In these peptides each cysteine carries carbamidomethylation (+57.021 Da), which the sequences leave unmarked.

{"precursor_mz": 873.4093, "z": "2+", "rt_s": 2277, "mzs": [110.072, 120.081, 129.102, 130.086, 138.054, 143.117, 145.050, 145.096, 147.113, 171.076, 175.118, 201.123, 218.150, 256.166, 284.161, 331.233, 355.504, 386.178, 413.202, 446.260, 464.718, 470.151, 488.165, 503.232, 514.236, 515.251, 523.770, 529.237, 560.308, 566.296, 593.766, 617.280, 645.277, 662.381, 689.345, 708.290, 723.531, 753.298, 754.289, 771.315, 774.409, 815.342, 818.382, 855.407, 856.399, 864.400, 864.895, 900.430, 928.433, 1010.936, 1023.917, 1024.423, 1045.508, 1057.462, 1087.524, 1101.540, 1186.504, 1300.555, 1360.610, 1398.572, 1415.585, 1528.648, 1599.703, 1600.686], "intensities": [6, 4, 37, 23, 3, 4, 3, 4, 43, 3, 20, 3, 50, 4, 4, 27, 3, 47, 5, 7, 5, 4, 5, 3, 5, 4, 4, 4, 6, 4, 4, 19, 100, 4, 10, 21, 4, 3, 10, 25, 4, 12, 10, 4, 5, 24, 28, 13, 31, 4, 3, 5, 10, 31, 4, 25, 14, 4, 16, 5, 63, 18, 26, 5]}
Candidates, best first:
#1 RGGDAGMP(+15.99)GIEENDLAK	very strong, 99%
Modifications: oxidation on P8
Monoisotopic mass: 1744.8050 Da
Precursor error: -0.6 ppm
Matched intensity: 78%
Cleavages seen: 11 of 16
Source protein: Protein GOLM2 (GOLM2, Q6P4E1)
Organism: Homo sapiens
Measured neutral mass: 1744.804 Da
Stretches of unproven order: R1-D4, A5-G6, P8-G9
Fragment matches:
b7 645.277
b14 1415.585
y2 218.150
b4 386.178
y1 147.113
y1-H2O 129.102
b10 928.433
b11 1057.462
p-NH3++ 864.895
y3 331.233
b16 1599.703
y10 1101.540
p-H2O++ 864.400
y1-NH3 130.086
b14++ 708.290
a7 617.280
b12 1186.504
a10 900.430
b9 815.342
y6 689.345
y7 818.382
y4 446.260
y5 560.308
b6 514.236
internal-P(+15.99)GIE 413.202
b10++ 464.718
internal-EEND 488.165
b11++ 529.237
b12++ 593.766
b13 1300.555
internal-P(+15.99)GI 284.161
internal-P(+15.99)G 171.076
y2-NH3 201.123

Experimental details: The analysed material came from Homo sapiens. Sample conditions: material: tumor tissue; clinical group: adamantinomatous craniopharyngioma. Digested with trypsin. Data were collected with HCD fragmentation on Q Exactive Plus.